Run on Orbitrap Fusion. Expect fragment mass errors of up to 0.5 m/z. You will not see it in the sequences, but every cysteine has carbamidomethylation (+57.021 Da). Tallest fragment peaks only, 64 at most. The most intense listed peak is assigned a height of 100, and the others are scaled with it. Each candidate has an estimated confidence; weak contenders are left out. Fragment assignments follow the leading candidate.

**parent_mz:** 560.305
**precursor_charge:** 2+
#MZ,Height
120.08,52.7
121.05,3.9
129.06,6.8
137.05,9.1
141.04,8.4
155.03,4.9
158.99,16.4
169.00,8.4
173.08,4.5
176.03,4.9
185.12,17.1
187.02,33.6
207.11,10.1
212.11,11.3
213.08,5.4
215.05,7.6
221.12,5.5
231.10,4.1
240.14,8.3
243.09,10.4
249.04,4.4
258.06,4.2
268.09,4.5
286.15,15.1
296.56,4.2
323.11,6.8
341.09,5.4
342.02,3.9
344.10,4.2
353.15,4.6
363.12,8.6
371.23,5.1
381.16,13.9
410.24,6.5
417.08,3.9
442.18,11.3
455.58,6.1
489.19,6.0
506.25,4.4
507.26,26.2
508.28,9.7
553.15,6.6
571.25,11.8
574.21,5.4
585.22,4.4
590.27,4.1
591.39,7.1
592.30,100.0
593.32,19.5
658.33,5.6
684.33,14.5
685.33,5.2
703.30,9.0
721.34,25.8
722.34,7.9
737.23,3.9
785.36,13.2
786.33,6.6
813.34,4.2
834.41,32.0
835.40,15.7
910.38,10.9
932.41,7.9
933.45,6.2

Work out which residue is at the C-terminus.
Arginine [R].

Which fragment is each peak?
y1 +R(+10) at 185.12 | y5 at 592.30 | y7 +LE at 834.41 | b2 +EG at 187.02 | b3 +V at 286.15 | y3-H2O at 363.12 | y6-H2O at 703.30 | b2-H2O at 169.00 | b3-H2O at 268.09 | a2 at 158.99 | a3 at 258.06 | a4 at 371.23 | y3 or b4-H2O at 381.16 | y6 or b7-H2O at 721.34 | y5 13C at 593.32 | y7 13C at 835.40

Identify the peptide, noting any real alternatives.
EGVLEPNPVR(+10) (very high)